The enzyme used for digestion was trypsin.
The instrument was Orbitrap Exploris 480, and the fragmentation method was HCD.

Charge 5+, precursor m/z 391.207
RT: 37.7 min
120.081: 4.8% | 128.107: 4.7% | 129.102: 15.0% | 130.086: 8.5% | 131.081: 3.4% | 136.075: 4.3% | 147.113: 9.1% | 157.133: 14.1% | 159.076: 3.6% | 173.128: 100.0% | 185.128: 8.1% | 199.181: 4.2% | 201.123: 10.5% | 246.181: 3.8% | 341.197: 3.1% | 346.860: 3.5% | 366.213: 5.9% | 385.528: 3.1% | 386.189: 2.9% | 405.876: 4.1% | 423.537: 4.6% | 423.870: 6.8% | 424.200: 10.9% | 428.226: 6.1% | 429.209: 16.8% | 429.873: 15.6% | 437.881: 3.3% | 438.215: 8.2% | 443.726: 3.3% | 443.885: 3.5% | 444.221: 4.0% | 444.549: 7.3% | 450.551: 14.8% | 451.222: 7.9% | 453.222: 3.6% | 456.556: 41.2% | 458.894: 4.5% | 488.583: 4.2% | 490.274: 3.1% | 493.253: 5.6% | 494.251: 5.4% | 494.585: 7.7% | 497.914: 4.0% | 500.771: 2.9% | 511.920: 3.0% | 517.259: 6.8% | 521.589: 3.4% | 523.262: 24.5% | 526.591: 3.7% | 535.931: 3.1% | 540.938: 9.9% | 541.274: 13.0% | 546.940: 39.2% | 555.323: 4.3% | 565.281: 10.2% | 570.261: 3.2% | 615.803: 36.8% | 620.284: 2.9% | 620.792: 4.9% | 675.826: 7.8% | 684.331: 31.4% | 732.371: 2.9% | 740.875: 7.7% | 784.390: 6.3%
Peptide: SLLASLHTSRSAYHSH[Carbamidomethyl]K
Conf.: probable, 85%
Molecular formula: C84H134N28O26
Calculated monoisotopic mass: 1951.0024 Da
Intensity explained: 62%
Backbone bonds with an ion: 10 of 16
Measured neutral mass: 1950.999 Da
Fragment matches: 129.102 y1-H2O | 130.086 y1-NH3 | 131.081 internal AS-CO | 136.075 imm Y | 147.113 y1 | 157.133 internal LA-CO | 159.076 internal AS | 173.128 a2 | 185.128 internal LA | 201.123 b2 | 341.197 y2 | 428.226 y3 | 456.556 y11(3+) | 494.251 y12(3+) | 494.585 y12(3+)+i | 523.262 y13(3+) | 546.940 y14(3+) | 565.281 y4 | 615.803 y10(2+) | 684.331 y11(2+) | 740.875 y12(2+) | 784.390 y13(2+)